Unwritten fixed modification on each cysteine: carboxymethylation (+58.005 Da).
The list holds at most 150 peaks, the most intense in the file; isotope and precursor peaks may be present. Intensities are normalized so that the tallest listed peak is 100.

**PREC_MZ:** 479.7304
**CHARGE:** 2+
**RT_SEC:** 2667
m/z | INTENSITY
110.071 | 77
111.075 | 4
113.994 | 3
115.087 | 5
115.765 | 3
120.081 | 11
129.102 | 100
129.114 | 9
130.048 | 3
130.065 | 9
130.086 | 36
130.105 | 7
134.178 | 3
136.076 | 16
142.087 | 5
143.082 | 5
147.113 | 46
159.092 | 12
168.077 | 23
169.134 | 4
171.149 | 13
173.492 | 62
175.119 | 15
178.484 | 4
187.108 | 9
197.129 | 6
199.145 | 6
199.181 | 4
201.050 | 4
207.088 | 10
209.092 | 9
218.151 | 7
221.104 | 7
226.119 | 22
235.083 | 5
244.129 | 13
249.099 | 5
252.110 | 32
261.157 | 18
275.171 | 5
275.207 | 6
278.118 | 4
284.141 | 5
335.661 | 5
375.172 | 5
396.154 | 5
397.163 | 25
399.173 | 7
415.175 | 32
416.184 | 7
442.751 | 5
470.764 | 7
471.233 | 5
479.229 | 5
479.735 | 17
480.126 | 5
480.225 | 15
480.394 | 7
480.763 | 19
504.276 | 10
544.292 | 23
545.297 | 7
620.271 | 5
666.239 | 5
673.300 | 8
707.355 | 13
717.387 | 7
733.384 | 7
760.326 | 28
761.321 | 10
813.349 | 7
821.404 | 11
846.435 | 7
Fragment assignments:
147.113,y1
261.157,y2
544.292,y4
707.355,y5
821.404,y6
252.110,b2
415.175,b3
129.102,y1-H2O
130.086,y1-NH3
244.129,y2-NH3
235.083,b2-NH3
397.163,b3-H2O
479.735,p^2
284.141,internal-PW
110.071,immonium H
136.076,immonium Y
159.092,immonium W
111.075,immonium H iso1
545.297,y4 iso1
Candidate sequences:
1) HNYPWNK, almost certain, 99%
Mods: none; Molecular formula: C45H59N13O11; Precursor mass error: +0.6 ppm; Explained intensity: 51%; Backbone bonds with an ion: 5 of 6; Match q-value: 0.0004; Taxon: Homo sapiens; Residues the ladder does not order: P4-W5

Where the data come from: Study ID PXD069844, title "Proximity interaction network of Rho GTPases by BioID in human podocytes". organism=Homo sapiens. Sample details: material: immortalized podocytes, streptavidin pulldown; treatment: BioID bait Cdc42; genotype: wild type. Peptides were produced with trypsin as the protease. Source instrument: Orbitrap Fusion.